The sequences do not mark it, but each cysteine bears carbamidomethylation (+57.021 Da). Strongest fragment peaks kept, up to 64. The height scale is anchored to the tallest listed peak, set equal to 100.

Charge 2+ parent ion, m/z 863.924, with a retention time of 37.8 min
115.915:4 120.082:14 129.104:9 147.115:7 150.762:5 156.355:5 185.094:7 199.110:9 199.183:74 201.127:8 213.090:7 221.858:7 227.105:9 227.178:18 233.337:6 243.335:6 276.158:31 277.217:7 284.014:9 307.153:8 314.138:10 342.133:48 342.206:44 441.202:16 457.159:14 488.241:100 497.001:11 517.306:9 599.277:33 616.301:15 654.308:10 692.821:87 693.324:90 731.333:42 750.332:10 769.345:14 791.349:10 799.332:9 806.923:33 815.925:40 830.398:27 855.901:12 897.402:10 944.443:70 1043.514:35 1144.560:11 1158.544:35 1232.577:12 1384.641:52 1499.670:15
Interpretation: LLDPEDVNVDQPDEK with an M+1 precursor, 90%
Chemical formula: C73H116N18O30; Share of listed intensity explained: 77%; Order not fixed by the main ion series: P4-E5, P12-D13
Ion assignments:
  147.115 y1
  276.158 y2
  488.241 y4
  616.301 y5
  731.333 y6
  830.398 y7
  944.443 y8
  1043.514 y9
  1158.544 y10
  1384.641 y12
  692.821 y12++
  1499.670 y13
  750.332 y13++
  227.178 b2
  342.206 b3
  129.104 y1-H2O
  599.277 y5-NH3
  199.183 a2
  185.094 DP-CO internal
  199.110 PE-CO internal
  213.090 DP internal
  227.105 PE internal
  342.133 DPE internal
  441.202 PEDV internal
  457.159 DPED internal
  693.324 y12++ isotope

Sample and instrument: Taxonomy: Homo sapiens. The proteins had been digested by trypsin. How were the ions fragmented? By HCD.